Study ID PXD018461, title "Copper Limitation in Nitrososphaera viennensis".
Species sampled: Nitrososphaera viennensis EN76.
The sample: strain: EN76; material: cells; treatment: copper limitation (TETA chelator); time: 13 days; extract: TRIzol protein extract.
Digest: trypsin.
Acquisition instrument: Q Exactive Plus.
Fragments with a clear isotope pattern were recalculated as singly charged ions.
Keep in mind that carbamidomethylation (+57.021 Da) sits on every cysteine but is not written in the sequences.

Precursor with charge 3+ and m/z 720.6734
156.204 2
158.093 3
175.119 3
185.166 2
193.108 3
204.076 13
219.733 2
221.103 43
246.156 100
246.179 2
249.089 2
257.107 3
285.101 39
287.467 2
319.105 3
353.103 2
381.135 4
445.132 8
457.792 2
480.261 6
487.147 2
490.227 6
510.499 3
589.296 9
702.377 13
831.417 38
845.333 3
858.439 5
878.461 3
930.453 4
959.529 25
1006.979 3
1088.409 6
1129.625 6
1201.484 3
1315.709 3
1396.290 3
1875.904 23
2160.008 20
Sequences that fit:
#1 M[+15.9949]HCTGLEGEGIKEIVEDAR: 0.99
PTMs: oxidation on M1
Molecular formula: C88H146N26O33S2
Calculated mass: 2158.9987 Da
Precursor mass error: -0.2 ppm
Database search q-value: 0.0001
From protein: Ferritin, Dps family protein (dps3, A0A060HM71)
Location: 55-73
Taxon: Nitrososphaera viennensis
Precursor neutral mass: 2158.998 Da
Interpreted peaks: 246.156 = y2; 221.103 = b2-CH4SO; 285.101 = b2; 831.417 = y7; 959.529 = y8; 1875.904 = y17; 2160.008 = precursor; 702.377 = y6; 589.296 = y5; 445.132 = b3; 490.227 = y4; 1129.625 = y10; 1088.409 = b10; 480.261 = y8^2+; 858.439 = y16^2+; 381.135 = b3-CH4SO; 1006.979 = y18^2+; 1201.484 = b11; 845.333 = b7; 158.093 = y1-NH3; 319.105 = internal-CTG; 257.107 = a2; 175.119 = y1; 1315.709 = y12